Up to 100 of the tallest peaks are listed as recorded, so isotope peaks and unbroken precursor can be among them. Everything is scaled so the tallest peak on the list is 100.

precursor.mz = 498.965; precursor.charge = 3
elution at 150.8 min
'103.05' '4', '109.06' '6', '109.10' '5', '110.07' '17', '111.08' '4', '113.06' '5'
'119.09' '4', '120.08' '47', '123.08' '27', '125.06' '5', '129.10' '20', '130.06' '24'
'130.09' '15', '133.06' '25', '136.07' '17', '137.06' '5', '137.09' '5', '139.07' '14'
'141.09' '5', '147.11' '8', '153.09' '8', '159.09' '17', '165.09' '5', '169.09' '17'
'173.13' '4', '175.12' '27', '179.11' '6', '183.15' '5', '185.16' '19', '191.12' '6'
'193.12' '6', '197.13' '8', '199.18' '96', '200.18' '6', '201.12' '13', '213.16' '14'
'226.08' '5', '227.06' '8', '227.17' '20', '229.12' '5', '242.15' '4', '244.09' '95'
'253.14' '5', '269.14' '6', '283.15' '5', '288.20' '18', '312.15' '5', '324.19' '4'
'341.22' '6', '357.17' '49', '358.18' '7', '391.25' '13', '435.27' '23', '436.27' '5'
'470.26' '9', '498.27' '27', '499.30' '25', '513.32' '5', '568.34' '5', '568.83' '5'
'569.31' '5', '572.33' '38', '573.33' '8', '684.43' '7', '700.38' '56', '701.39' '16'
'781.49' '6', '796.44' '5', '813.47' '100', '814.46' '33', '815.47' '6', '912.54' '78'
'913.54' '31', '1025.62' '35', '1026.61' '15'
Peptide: LLDQLVLQHFLR 0.99
Molecular formula: C70H115N19O17 | Monoisotopic mass: 1493.8718 Da | Matched intensity: 65% | Cleavages seen: 9 of 11 | Order not shown by the fragments: D3-Q4
Labelled peaks: [(110.07, "imm. H"), (120.08, "imm. F"), (175.12, "y1"), (185.16, "LV-CO internal"), (199.18, "a2"), (200.18, "a2 isotope"), (201.12, "LD-CO internal"), (213.16, "LV internal"), (227.17, "b2"), (229.12, "LD internal"), (242.15, "QL internal"), (244.09, "DQ internal"), (288.20, "y2"), (324.19, "b3-H2O"), (341.22, "QLV internal"), (357.17, "LDQ internal"), (358.18, "LDQ internal isotope"), (435.27, "y3"), (436.27, "y3 isotope"), (470.26, "b4"), (513.32, "y8^2+"), (572.33, "y4"), (573.33, "y4 isotope"), (700.38, "y5"), (701.39, "y5 isotope"), (796.44, "y6-NH3"), (813.47, "y6"), (912.54, "y7"), (913.54, "y7 isotope"), (1025.62, "y8")]

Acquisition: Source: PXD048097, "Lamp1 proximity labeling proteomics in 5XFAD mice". The sample analysed here came from Mus musculus. Conditions of this sample: treatment: proximity labeling with Lamp1 bait. enzyme=trypsin. Spectra from Q Exactive, fragmentation method HCD.